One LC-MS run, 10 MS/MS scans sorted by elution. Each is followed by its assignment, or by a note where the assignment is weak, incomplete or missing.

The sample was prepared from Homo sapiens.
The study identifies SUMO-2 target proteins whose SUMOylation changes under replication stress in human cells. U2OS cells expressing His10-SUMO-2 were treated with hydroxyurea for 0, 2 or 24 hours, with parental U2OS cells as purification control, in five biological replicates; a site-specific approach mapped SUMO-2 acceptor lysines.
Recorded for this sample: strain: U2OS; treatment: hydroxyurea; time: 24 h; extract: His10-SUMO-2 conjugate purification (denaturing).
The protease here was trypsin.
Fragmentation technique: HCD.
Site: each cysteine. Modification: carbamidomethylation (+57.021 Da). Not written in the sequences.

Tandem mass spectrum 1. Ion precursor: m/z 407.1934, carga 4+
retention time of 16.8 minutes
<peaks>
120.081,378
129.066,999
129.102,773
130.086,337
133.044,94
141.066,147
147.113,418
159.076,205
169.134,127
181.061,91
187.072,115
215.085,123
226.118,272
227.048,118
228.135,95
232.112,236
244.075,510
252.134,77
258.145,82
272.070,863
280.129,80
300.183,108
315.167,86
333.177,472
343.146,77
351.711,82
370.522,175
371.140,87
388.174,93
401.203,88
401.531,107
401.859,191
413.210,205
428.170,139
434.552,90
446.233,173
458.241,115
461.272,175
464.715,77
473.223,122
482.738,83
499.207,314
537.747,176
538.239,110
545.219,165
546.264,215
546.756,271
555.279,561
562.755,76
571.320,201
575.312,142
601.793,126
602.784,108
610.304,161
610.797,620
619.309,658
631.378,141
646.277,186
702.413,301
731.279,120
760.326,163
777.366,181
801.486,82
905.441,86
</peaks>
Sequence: ECVQCRAFNKGEK 0.99
Precursor mass error: -0.3 ppm | Bonds covered: 7 of 12
Peak labels:
147.113  y1
333.177  y3
461.272  y4
575.312  y5
555.279  y9++
370.522  y9+++
619.309  y10++
413.210  y10+++
446.233  y11+++
129.102  y1-H2O
130.086  y1-NH3
258.145  y2-H2O
315.167  y3-H2O
610.304  y10-H2O++
610.797  y10-NH3++
272.070  b2-H2O
371.140  b3-H2O
159.076  internal-GE-CO
187.072  internal-GE
228.135  internal-VQ
388.174  internal-CRA
120.081  imm. F
133.044  imm. C(cam)

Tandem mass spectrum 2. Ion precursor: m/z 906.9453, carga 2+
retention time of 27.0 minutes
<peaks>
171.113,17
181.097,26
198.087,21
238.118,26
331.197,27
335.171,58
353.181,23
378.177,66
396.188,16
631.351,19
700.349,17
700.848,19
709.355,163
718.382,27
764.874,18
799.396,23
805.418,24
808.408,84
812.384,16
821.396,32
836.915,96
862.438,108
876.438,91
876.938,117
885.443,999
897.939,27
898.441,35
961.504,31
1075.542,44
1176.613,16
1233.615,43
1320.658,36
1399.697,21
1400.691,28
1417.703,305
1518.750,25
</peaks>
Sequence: (+43.01)-PGPTPSGTNVGSSGRSPSK 0.99
Precursor mass error: -0.1 ppm | Bonds covered: 14 of 18
Peak labels:
331.197  y3
631.351  y6
718.382  y7
805.418  y8
862.438  y9
961.504  y10
1075.542  y11
1176.613  y12
1233.615  y13
1320.658  y14
1417.703  y15
709.355  y15++
1518.750  y16
808.408  y17++
836.915  y18++
198.087  b2
396.188  b4
1399.697  y15-H2O
1400.691  y15-NH3
700.349  y15-H2O++
700.848  y15-NH3++
799.396  y17-H2O++
378.177  b4-H2O
897.939  parent-H2O++
898.441  parent-NH3++
353.181  internal-GPTP

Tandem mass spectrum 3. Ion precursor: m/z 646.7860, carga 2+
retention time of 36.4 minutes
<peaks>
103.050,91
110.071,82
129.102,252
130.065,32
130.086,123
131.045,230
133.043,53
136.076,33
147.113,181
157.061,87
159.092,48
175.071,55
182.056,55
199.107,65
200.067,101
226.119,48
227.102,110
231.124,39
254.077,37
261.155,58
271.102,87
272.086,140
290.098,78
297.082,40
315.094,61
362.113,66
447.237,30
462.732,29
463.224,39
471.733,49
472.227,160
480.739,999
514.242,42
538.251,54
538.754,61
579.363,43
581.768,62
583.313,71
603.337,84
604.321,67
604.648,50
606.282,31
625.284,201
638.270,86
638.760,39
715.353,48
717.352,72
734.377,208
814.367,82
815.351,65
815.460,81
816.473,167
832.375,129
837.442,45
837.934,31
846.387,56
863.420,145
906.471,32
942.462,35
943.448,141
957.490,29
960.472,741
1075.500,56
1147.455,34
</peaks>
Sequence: (+43.01)-SSDPEMRWNK 0.99
Precursor mass error: -3.2 ppm | Bonds covered: 9 of 9
Peak labels:
147.113  y1
261.155  y2
447.237  y3
603.337  y4
734.377  y5
863.420  y6
960.472  y7
480.739  y7++
1075.500  y8
538.251  y8++
581.768  y9++
131.045  b1
129.102  y1-H2O
130.086  y1-NH3
717.352  y5-NH3
846.387  y6-NH3
942.462  y7-H2O
943.448  y7-NH3
471.733  y7-H2O++
472.227  y7-NH3++
200.067  b2-H2O
315.094  b3-H2O
103.050  a1
638.270  parent-NH3++
199.107  internal-PE-CO
227.102  internal-PE
514.242  internal-PEMR
814.367  internal-PEMRWN
159.092  imm. W
538.754  y8++ 13C

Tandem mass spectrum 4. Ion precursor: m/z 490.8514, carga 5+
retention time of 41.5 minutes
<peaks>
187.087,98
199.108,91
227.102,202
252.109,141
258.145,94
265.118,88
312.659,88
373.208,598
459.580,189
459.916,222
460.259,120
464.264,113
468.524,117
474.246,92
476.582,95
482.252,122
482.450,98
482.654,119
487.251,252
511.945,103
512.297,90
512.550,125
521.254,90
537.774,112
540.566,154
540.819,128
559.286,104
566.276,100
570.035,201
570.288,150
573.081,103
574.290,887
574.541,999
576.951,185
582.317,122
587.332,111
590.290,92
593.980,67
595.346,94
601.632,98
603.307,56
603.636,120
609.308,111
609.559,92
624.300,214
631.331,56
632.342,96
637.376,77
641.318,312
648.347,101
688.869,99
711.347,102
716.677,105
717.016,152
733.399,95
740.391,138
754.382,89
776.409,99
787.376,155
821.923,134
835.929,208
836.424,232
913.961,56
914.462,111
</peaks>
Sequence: (+43.01)-IFRSTAGLHRHVNMYHNPEK 0.90
Precursor mass error: +0.8 ppm | Bonds covered: 9 of 19
Peak labels:
373.208  y3
487.251  y4
624.300  y5
312.659  y5++
787.376  y6
566.276  y9++
521.254  y12+++
601.632  y15+++
460.259  b3
648.347  b5
776.409  b7
913.961  b15++
258.145  y2-H2O
631.331  b5-NH3
914.462  b15++ 13C

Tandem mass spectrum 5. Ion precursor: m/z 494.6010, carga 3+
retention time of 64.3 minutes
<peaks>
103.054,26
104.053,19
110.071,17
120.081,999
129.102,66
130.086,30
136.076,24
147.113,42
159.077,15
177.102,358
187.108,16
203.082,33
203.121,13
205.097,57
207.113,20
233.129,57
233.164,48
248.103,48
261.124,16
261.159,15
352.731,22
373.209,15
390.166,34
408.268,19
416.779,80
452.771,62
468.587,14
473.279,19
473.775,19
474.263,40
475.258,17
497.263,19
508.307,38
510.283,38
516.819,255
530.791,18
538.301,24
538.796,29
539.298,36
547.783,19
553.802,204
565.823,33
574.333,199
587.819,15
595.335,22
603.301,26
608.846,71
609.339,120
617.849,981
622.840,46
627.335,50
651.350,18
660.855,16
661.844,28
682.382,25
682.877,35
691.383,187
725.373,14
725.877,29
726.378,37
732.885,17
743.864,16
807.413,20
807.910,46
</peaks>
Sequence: (+43.01)-GFSDAEIRRFIK 0.99
Precursor mass error: +1.7 ppm | Bonds covered: 6 of 11
Peak labels:
147.113  y1
416.779  y6++
516.819  y8++
574.333  y9++
617.849  y10++
691.383  y11++
248.103  b2
129.102  y1-H2O
130.086  y1-NH3
408.268  y6-NH3++
508.307  y8-NH3++
565.823  y9-NH3++
608.846  y10-H2O++
609.339  y10-NH3++
682.382  y11-H2O++
233.164  internal-FI-CO
261.159  internal-FI
120.081  imm. F

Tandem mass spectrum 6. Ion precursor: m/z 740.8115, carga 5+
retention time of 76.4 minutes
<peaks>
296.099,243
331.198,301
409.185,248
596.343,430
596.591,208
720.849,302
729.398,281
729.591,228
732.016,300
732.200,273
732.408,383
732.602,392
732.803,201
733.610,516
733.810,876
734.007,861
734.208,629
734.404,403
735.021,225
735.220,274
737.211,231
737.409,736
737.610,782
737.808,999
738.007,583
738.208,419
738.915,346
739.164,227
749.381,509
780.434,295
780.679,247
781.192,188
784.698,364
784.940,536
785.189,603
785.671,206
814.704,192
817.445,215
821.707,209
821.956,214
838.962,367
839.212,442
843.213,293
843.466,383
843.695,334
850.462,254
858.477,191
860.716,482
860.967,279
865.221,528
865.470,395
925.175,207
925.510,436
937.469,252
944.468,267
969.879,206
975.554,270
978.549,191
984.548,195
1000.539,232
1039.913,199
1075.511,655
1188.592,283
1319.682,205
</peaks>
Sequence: FRIRQPEMIPRINAELLFRPTALSTPSFSSPK 0.60
Peak labels:
331.198  y3
749.381  y7
937.469  y9
1319.682  y13
925.175  y25+++
1000.539  y27+++
984.548  b25+++
729.398  y14-H2O++
737.211  parent-H2O^5
737.409  parent-NH3^5
737.610  parent-NH3^5 13C
737.808  parent-NH3^5 13C2
738.007  parent-NH3^5 13C3
925.510  y25+++ 13C

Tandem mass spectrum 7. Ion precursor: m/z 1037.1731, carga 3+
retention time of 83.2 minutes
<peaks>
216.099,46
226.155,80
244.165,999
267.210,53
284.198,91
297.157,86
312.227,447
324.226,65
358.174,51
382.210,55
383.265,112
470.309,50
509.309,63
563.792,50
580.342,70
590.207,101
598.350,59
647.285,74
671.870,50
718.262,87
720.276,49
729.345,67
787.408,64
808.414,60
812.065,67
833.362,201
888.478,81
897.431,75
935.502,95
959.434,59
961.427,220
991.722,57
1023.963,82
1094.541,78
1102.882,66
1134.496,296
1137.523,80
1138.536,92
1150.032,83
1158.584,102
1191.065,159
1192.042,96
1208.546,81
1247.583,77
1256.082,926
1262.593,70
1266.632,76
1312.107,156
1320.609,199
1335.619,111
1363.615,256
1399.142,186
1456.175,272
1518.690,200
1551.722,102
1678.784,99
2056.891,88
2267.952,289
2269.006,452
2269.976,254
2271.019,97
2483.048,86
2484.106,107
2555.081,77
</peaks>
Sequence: VVLASQPDLECGFSRDLFIQWCQDPK as its M+1 isotope 0.90
Bonds covered: 8 of 25
Peak labels:
244.165  y2
647.285  y5
833.362  y6
961.427  y7
1150.032  y18++
1256.082  y20++
1363.615  y22++
1399.142  y23++
312.227  b3
383.265  b4
598.350  b6
226.155  y2-H2O
1247.583  y20-NH3++
580.342  b6-H2O
216.099  internal-SQ
284.198  internal-VLA

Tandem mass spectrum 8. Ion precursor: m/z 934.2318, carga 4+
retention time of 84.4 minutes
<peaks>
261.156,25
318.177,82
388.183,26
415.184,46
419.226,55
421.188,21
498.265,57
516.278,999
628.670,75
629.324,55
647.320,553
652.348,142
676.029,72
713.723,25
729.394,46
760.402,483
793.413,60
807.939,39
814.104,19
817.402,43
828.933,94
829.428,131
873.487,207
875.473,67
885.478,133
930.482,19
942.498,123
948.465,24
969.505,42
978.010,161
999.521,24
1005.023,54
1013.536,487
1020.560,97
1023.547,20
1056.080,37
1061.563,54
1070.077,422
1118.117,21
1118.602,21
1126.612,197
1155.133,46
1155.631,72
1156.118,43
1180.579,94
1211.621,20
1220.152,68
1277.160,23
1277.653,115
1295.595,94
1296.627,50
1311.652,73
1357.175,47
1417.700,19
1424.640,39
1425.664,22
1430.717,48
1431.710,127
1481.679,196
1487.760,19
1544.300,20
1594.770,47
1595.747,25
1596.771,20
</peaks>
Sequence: KFGLHNFRTNQLEAINAALLGEDCFILMPTGGGK as its M+1 isotope 0.90
Bonds covered: 18 of 33
Peak labels:
261.156  y3
318.177  y4
419.226  y5
516.278  y6
647.320  y7
760.402  y8
873.487  y9
1020.560  y10
1180.579  y11
1424.640  y13
1481.679  y14
1594.770  y15
793.413  b13++
828.933  b14++
885.478  b15++
942.498  b16++
628.670  b16+++
978.010  b17++
652.348  b17+++
1013.536  b18++
676.029  b18+++
1070.077  b19++
713.723  b19+++
1126.612  b20++
1155.133  b21++
1277.160  b23++
1357.175  b24++
1430.717  b25++
498.265  y6-H2O
969.505  b17-NH3++
1005.023  b18-NH3++
1061.563  b19-NH3++
1118.117  b20-NH3++
415.184  internal-LGED
421.188  internal-CFI
829.428  b14++ 13C
1155.631  b21++ 13C
1277.653  b23++ 13C

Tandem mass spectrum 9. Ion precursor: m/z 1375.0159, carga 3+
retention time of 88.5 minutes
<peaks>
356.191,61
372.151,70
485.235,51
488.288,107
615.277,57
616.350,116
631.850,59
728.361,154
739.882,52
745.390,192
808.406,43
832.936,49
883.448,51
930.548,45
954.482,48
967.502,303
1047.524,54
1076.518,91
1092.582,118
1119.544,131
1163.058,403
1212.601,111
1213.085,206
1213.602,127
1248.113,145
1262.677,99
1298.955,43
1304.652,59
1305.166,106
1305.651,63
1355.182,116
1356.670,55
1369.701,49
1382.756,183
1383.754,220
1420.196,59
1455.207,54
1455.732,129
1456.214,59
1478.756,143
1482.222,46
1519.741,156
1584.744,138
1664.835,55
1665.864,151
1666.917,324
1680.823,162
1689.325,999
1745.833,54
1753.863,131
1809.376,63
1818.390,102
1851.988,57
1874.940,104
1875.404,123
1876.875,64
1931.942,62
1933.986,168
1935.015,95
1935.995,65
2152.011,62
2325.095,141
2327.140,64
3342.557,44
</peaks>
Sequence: FILNQEPLEEAETLAVSSGCPATSVSEGIGLRESFQQK as its M+1 isotope 0.90
Bonds covered: 18 of 37
Peak labels:
1092.582  y9
1262.677  y11
631.850  y11++
1478.756  y13
739.882  y13++
1664.835  y15
832.936  y15++
883.448  y16++
1933.986  y18
967.502  y18++
1047.524  y19++
1119.544  y21++
2325.095  y22
1163.058  y22++
1212.601  y23++
1248.113  y24++
1304.652  y25++
1355.182  y26++
1455.207  y28++
1519.741  y29++
1689.325  y32++
1753.863  y33++
488.288  b4
616.350  b5
745.390  b6
1213.602  b10
1809.376  y34-NH3++
728.361  b6-NH3
1680.823  b15-H2O
356.191  internal-LNQ
372.151  internal-NQE
485.235  internal-LNQE

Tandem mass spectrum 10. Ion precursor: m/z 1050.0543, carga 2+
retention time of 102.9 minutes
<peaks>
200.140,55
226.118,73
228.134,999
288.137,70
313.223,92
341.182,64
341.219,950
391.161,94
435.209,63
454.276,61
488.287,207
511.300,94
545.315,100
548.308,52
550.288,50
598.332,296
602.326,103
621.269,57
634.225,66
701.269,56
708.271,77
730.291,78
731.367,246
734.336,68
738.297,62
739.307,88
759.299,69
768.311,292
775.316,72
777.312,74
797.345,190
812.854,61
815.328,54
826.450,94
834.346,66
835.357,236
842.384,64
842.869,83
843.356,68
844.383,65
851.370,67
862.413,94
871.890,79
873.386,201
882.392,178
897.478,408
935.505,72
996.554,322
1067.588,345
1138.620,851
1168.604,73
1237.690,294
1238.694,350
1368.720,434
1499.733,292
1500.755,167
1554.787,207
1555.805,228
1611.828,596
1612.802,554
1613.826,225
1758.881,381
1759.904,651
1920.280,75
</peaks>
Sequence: (+43.01)-ALIFGGEMVAAVAEVSGHLGK 0.99
Precursor mass error: +2.8 ppm | Bonds covered: 15 of 20
Peak labels:
454.276  y4
511.300  y5
598.332  y6
826.450  y8
897.478  y9
996.554  y10
1067.588  y11
1138.620  y12
1237.690  y13
1368.720  y14
1554.787  y16
1611.828  y17
1758.881  y18
228.134  b2
341.219  b3
488.287  b4
545.315  b5
602.326  b6
731.367  b7
862.413  b8
200.140  a2
313.223  a3
391.161  internal-FGGE
1238.694  y13 13C